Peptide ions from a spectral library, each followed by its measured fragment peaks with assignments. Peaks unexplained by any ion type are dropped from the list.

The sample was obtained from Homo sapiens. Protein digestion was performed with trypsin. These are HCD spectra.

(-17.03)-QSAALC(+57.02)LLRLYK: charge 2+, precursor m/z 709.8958
965.56;100.0% [y7]
341.15;88.5% [b4]
575.35;75.4% [y9++]
805.53;38.2% [y6]
1078.65;37.2% [y8]
1109.62;35.0% [b10]
1149.69;31.9% [y9]
313.15;29.7% [a4]
454.23;29.5% [b5]
996.52;28.9% [b9]
270.11;28.2% [b3]
1272.68;27.7% [b11]
147.11;26.7% [y1]
579.36;25.9% [y4]
692.45;25.6% [y5]
310.18;24.1% [y2]
539.82;18.6% [y8++]
P(correct): 99%

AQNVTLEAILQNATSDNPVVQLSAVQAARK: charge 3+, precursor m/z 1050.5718
1369.24;100.0% [y26++]
1105.60;74.4% [y21++]
1262.20;60.6% [y24++]
1319.23;59.3% [y25++ 13C]
314.14;59.3% [b3]
1197.67;59.1% [y23++]
200.10;48.6% [b2]
1162.14;41.5% [y22++]
985.02;40.6% [y19++]
1071.62;40.6% [y10]
1040.55;39.6% [y20-NH3++]
830.49;38.8% [y8]
413.21;33.0% [b4]
1366.81;32.5% [y13]
1318.73;32.0% [y25++]
827.42;31.5% [b8]
385.22;29.5% [a4]
940.51;28.9% [b9]
943.57;26.0% [y9]
573.35;25.9% [y5]
1475.81;22.6% [y28++]
1170.70;22.3% [y11]
1480.86;22.1% [y14]
609.33;18.4% [b6-H2O]
627.35;11.0% [b6]
743.45;10.8% [y7]
672.41;10.5% [y6]
810.41;10.5% [b8-NH3]
610.32;10.3% [b6-NH3]
P(correct): 99%